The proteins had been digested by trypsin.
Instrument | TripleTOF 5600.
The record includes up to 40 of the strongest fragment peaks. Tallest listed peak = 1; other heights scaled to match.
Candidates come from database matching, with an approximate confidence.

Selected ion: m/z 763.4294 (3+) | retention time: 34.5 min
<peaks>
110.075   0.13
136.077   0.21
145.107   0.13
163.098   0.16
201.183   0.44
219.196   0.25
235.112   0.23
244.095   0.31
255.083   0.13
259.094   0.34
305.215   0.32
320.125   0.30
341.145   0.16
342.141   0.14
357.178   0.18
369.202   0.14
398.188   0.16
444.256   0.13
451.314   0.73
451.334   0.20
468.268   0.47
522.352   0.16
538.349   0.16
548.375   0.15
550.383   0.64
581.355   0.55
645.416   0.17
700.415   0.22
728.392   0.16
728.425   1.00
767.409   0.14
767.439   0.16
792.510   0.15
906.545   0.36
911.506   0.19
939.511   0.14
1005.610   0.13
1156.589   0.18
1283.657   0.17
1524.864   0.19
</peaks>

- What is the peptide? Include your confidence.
  (+304.21)-YLFPNESQVNELVK(+304.21)
Reliability: 99%
Could also be: none in contention

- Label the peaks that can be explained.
  136.077,imm Y
341.145,internal PNE
451.314,y1+
468.268,b1+
550.383,y2+
581.355,b2+
700.415,a3+
728.425,b3+
792.510,y4+
906.545,y5+
939.511,b5+
1005.610,y6+
1283.657,b8+